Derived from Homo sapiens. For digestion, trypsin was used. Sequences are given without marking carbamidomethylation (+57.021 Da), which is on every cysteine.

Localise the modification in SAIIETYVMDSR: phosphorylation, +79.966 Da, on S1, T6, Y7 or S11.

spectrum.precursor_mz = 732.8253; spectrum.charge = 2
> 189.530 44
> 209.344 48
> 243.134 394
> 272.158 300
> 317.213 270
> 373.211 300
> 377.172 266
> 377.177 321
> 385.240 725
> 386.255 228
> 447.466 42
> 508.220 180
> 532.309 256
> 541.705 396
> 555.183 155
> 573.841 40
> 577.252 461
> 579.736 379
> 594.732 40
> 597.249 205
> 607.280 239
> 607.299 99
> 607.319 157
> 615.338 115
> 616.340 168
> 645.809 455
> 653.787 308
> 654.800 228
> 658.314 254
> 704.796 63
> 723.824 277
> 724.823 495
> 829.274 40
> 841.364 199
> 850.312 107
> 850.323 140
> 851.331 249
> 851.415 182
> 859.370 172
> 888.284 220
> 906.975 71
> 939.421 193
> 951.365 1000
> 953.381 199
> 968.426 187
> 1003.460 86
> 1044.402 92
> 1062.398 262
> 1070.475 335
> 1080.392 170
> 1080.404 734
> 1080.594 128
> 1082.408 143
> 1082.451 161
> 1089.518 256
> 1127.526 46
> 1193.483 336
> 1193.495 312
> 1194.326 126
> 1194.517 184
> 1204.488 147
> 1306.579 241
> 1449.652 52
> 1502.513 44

The position is Y7, as in SAIIETY[Phospho]VMDSR. b6 at 615.338 and y6 at 850.312 will fit Y7 but will not fit T6. Supporting ion data: y3 at 377.177, y4 at 508.220 and y5 at 607.280. Fit: Y7, not S11. The ions b4 at 385.240, y7 at 951.365 and y8 at 1080.404 fit Y7 and not S1.

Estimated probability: 99%
Assigned peaks: 272.158 b3, 377.177 y3, 385.240 b4, 508.220 y4, 597.249 y9++, 607.280 y5, 615.338 b6, 653.787 y10++, 723.824 parent-H2O++, 850.312 y6, 939.421 b8-H2O, 951.365 y7, 1062.398 y8-H2O, 1070.475 b9-H2O, 1080.404 y8, 1193.495 y9, 1306.579 y10